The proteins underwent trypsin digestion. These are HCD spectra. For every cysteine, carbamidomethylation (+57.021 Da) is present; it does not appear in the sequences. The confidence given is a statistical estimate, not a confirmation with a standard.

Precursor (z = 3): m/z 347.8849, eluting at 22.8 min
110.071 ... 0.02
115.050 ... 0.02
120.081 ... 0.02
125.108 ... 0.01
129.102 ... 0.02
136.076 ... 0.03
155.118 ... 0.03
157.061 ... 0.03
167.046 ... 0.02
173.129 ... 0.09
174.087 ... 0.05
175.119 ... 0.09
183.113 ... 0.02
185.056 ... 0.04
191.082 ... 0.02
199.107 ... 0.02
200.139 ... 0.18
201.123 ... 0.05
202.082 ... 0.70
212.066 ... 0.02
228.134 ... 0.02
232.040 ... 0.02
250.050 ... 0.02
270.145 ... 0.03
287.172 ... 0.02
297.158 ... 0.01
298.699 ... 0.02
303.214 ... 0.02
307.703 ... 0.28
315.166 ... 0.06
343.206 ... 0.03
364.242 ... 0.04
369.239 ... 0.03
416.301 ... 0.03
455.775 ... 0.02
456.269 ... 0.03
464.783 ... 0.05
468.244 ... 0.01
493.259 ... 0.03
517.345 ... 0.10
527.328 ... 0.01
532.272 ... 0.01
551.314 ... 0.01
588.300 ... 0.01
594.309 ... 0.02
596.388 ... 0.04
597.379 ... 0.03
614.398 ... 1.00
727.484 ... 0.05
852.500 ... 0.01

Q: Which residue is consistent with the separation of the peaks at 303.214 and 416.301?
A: That is a gap of 113.087, so it matches leucine or isoleucine (L/I) (residue mass 113.084).

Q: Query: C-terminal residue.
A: Arginine (R)

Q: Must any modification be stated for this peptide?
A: None.

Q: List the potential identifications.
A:
1. LSNIPTIKR - very high, 99%

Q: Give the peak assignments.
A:
175.119 y1
303.214 y2
416.301 y3
517.345 y4
614.398 y5
307.703 y5++
727.484 y6
364.242 y6++
464.783 y8++
201.123 b2
315.166 b3
200.139 y3-NH3++
596.388 y5-H2O
298.699 y5-H2O++
455.775 y8-H2O++
456.269 y8-NH3++
183.113 b2-H2O
297.158 b3-H2O
173.129 a2
287.172 a3
174.087 int(SN-CO)
199.107 int(PT)
202.082 int(SN)
228.134 int(NI)

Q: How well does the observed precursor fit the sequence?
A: The m/z calculates to 347.8854, so the error is -1.3 ppm.

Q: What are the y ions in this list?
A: y1, y2, y3, y4, y5, y6 and y8.

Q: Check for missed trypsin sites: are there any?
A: It contains 1, located after K8.